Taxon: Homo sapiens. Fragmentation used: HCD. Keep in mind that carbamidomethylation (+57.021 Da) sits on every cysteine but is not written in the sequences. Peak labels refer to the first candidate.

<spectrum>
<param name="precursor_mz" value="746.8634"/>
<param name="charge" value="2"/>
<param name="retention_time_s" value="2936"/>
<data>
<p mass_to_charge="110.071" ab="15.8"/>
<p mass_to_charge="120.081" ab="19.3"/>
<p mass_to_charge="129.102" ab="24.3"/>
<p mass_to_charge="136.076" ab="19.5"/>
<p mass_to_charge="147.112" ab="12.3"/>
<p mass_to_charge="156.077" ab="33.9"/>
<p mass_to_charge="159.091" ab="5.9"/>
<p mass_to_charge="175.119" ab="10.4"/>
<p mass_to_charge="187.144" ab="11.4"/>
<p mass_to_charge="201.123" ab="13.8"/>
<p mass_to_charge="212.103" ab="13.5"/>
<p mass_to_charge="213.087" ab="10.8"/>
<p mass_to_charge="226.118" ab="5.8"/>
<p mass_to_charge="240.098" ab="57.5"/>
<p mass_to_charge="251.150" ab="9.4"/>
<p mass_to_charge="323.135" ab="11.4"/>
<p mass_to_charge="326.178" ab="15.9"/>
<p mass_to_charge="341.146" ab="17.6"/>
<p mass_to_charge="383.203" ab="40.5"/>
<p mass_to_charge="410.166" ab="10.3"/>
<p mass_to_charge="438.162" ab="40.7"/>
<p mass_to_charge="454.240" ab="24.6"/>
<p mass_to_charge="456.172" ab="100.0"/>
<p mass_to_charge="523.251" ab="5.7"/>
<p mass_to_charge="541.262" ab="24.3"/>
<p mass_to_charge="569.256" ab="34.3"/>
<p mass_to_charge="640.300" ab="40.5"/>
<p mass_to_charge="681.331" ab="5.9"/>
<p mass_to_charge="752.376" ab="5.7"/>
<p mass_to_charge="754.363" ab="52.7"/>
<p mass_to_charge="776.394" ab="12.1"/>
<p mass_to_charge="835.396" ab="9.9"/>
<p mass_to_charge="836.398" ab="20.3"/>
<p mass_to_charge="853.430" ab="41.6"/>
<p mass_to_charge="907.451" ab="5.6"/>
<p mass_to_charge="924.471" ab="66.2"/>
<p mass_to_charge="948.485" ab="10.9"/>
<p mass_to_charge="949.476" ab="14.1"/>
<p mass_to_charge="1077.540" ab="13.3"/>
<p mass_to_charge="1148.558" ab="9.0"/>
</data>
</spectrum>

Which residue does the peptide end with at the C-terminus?
Histidine, i.e. H.

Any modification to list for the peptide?
Yes, specifically cyclisation to pyroglutamate on the N-terminus.

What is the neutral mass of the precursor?
By the relation M = (m/z − 1.00728) × 2, M is 1491.712 Da.

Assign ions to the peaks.
- y1 +H, 156.077
- y4 +GGL, 383.203
- y5 +A, 454.240
- y7 +NW, 754.363
- y8 +V, 853.430
- y9 +A, 924.471
- b2 +[-17.0265]-QQ, 240.098
- b3 +T, 341.146
- b4 +D, 456.172
- b5 +I, 569.256
- y2-H2O, 251.150
- y8-NH3, 836.398
- b3-H2O, 323.135
- b4-H2O, 438.162
- b8-H2O, 835.396
- a2, 212.103
- a5, 541.262
- imm H, 110.071
- imm W, 159.091

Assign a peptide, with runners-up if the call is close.
[-17.0265]-QQTDIAVNWAGGLH
Assignment confidence: 99%

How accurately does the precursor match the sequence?
The m/z should be 746.8626 in theory, so the error is +1.1 ppm.

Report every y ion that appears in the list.
y1, y4, y5, y7, y8 and y9.

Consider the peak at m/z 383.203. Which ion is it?
That peak, m/z 383.203, is y4: the last 4 residues (GGLH), charge 1+.